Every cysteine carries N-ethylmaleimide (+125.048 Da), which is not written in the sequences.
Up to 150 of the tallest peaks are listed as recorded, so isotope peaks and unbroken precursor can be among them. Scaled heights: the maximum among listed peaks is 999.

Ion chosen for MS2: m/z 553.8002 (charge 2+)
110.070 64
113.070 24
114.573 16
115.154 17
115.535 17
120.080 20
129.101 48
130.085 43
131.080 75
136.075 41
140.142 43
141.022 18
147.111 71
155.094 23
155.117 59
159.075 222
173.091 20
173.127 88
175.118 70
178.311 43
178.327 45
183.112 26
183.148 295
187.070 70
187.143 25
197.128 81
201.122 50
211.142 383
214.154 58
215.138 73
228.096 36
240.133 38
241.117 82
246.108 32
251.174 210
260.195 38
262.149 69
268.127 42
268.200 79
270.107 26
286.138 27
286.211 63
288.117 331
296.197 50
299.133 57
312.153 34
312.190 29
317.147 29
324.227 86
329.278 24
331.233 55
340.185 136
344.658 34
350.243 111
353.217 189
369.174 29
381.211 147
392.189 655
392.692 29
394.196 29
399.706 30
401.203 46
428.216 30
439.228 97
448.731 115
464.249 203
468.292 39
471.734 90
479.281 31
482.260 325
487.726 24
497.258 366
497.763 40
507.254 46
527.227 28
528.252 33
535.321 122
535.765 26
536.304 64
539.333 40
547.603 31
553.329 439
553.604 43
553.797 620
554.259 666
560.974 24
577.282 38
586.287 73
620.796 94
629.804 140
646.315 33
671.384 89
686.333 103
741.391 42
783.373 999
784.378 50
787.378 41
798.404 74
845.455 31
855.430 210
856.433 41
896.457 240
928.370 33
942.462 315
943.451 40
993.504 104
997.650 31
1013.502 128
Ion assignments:
- y1 +R, 175.118
- y2 +S, 262.149
- y4 +HE, 528.252
- y7 +PSA, 783.373
- y7++, 392.189
- y8 +L, 896.457
- y8++, 448.731
- y9 +P, 993.504
- y9++, 497.258
- b2 +IP, 211.142
- b3 +L, 324.227
- b8, 845.455
- a2, 183.148
- precursor++, 553.797
- immonium H, 110.070
- y7++ M+1, 392.692
- y9++ M+1, 497.763
- y7 M+1, 784.378
What it could be:
  IPLPSAHESR | 99%
Formula: C48H79N15O15
Theoretical neutral mass: 1105.5880 Da
Precursor error: -2.0 ppm
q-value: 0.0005
Likely also present: TGEISGTASGGDSAHALK, 3+, precursor 553.60. Ions: y1 147.111, b2 159.075, y2 260.195, b3 288.117, y3 331.233, b4 401.203, y4 468.292, y7 741.391, y8 798.404, y9 855.430, y10 942.462, y11 1013.502

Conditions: Species listed for the study: Yarrowia lipolytica and Rhodotorula toruloides. Recorded for this sample: strain: IFO0880; material: cells; method: label-free data-dependent acquisition, Orbitrap Fusion Lumos. Cleavage enzyme: trypsin. The spectra were recorded with HCD fragmentation.